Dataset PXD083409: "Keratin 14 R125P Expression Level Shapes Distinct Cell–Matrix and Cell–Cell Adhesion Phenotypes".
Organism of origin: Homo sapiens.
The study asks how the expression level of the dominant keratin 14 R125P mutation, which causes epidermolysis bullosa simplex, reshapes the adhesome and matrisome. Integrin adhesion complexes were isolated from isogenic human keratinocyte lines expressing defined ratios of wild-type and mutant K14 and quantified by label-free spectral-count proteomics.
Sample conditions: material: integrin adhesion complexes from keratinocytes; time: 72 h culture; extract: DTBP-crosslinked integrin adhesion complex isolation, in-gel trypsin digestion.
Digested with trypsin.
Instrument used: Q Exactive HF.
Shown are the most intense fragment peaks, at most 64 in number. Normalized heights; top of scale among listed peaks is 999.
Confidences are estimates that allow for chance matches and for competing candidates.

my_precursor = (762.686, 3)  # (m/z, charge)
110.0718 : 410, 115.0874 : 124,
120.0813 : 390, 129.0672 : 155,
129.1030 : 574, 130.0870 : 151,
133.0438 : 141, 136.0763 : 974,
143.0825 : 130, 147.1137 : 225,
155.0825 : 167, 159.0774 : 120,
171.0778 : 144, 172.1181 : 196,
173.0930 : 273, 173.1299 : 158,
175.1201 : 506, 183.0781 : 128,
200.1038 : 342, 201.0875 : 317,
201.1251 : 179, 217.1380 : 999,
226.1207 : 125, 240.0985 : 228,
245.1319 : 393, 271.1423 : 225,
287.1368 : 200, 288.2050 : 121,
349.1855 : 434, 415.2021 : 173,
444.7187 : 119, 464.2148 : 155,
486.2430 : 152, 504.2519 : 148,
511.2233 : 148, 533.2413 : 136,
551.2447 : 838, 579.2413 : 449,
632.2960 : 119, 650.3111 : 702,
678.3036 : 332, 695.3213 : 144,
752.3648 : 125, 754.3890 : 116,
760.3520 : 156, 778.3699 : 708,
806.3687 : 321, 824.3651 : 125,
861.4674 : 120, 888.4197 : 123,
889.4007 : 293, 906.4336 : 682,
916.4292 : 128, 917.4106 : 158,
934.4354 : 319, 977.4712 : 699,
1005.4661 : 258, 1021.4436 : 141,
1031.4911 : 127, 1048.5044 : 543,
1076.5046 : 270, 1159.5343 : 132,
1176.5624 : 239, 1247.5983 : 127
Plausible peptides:
1) MLSTAYEQS[Formyl]AQAAQQVSDSSR (confidence 0.75)
2) another sequence or form (confidence 0.25)
Fragment matches:
y1 175.12
y3 349.19
y4 464.21
y5 551.24
y6 650.31
y7 778.37
y8 906.43
y9 977.47
y10 1048.50
y11 1176.56
y12 1247.60
y19²⁺ 1021.44
b2 245.13
b5 504.25
y5-H2O 533.24
y6-H2O 632.30
y7-H2O 760.35
y8-H2O 888.42
y8-NH3 889.40
y8-H2O²⁺ 444.72
y10-NH3 1031.49
y11-NH3 1159.53
b4-H2O 415.20
b5-H2O 486.24
a2 217.14
int AA-CO 115.09
int AA 143.08
int TA-H2O 155.08
int TA 173.09
int LS-CO 173.13
int AQ 200.10
int LS 201.13
int AQA 271.14
Y immonium 136.08